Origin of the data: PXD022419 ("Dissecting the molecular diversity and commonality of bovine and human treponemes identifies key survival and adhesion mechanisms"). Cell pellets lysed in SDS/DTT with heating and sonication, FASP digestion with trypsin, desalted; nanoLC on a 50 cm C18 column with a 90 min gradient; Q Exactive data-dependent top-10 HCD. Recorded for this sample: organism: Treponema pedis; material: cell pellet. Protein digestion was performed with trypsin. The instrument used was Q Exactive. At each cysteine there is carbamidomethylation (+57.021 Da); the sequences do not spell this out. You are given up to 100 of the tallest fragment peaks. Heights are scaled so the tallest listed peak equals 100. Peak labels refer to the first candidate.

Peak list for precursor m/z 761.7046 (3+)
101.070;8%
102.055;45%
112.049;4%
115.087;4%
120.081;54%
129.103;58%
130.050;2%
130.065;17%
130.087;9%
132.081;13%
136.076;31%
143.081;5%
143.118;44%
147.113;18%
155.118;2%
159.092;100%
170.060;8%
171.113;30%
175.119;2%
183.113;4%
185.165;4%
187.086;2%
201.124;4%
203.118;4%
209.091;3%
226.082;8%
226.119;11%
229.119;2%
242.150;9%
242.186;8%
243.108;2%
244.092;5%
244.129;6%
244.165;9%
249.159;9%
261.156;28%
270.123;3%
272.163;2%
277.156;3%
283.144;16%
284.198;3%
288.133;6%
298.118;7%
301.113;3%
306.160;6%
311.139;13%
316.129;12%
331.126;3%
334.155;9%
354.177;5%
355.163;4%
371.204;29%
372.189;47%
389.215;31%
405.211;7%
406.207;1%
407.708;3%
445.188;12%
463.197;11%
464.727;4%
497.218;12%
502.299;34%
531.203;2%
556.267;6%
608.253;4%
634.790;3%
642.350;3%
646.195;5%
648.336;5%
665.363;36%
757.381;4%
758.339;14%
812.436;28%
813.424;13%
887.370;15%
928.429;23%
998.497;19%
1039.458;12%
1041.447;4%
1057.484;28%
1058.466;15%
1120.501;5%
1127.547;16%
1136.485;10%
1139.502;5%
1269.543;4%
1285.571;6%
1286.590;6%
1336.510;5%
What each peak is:
m/z 147.113: y(1) +K
m/z 261.156: y(2) +N
m/z 389.215: y(3) +Q
m/z 502.299: y(4) +I
m/z 665.363: y(5) +Y
m/z 812.436: y(6) +F
m/z 998.497: y(7) +W
m/z 1127.547: y(8) +E
m/z 171.113: b(2) +AV
m/z 284.198: b(3) +L
m/z 642.350: b(6) +KDD
m/z 757.381: b(7) +D
m/z 407.708: b(8)^2 +G
m/z 928.429: b(9) +N
m/z 464.727: b(9)^2
m/z 1057.484: b(10) +E
m/z 1285.571: b(12) +VE
m/z 129.103: y(1)-H2O
m/z 130.087: y(1)-NH3
m/z 244.129: y(2)-NH3
m/z 371.204: y(3)-H2O
m/z 372.189: y(3)-NH3
m/z 648.336: y(5)-NH3
m/z 1039.458: b(10)-H2O
m/z 1139.502: b(11)-NH3
m/z 634.790: b(12)-NH3^2
m/z 143.118: a(2)
m/z 201.124: internal EV-CO
m/z 226.082: internal NE-H2O
m/z 229.119: internal EV
m/z 242.150: internal IQ
m/z 242.186: internal LK
m/z 243.108: internal QN
m/z 244.092: internal NE
m/z 249.159: internal YI-CO
m/z 277.156: internal YI
m/z 283.144: internal FY-CO
m/z 288.133: internal EW-CO
m/z 298.118: internal EW-H2O
m/z 301.113: internal GNE
m/z 306.160: internal WF-CO
m/z 311.139: internal FY
m/z 316.129: internal EW
m/z 334.155: internal WF
m/z 405.211: internal YIQ
m/z 445.188: internal EWF-H2O
m/z 463.197: internal EWF
m/z 497.218: internal WFY
m/z 101.070: immonium Q
m/z 102.055: immonium E
m/z 120.081: immonium F
m/z 136.076: immonium Y
m/z 159.092: immonium W
First choice: AVLKDDDGNEVEWFYIQNK
P(correct): 99%
Mods: none | Formula: C103H151N25O34 | Calculated mass: 2282.0855 Da | Explained intensity: 81% | Bonds covered: 15 of 18 | Order not fixed by the main ion series: A1-V2, K4-D6